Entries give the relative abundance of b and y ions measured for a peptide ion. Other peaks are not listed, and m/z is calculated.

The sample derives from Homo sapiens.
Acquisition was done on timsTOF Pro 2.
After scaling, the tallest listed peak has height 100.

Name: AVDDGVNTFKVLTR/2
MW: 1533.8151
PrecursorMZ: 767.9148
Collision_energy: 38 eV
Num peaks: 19
276.167 45 y2
389.251 37 y3
401.167 27 b4
458.188 37 b5
488.319 55 y4
557.257 33 b6
616.414 90 y5
671.299 37 b7
763.482 93 y6
772.347 29 b8
864.530 26 y7
919.416 15 b9
978.573 100 y8
1047.510 23 b10
1077.641 11 y9
1134.663 12 y10
1146.579 30 b11
1249.690 27 y11
1364.717 14 y12

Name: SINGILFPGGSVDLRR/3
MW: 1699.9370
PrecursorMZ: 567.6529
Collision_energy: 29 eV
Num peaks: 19
329.703 22 y5^2
372.188 48 b4
430.241 30 y8^2
444.304 20 y3
478.767 85 y9^2
485.272 30 b5
552.301 37 y10^2
598.356 14 b6
608.844 84 y11^2
665.385 42 y12^2
693.896 45 y13^2
745.424 5 b7
750.918 100 y14^2
842.477 40 b8
859.474 25 y8
899.499 11 b9
956.520 16 b10
956.527 23 y9
1103.596 4 y10

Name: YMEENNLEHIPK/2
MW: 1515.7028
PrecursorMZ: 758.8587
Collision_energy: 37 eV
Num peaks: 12
244.166 76 y2
295.111 87 b2
424.154 80 b3
623.351 100 y5
667.239 56 b5
736.435 43 y6
781.282 23 b6
850.478 42 y7
1093.564 12 y9
1160.468 54 b9
1222.606 62 y10
1273.552 48 b10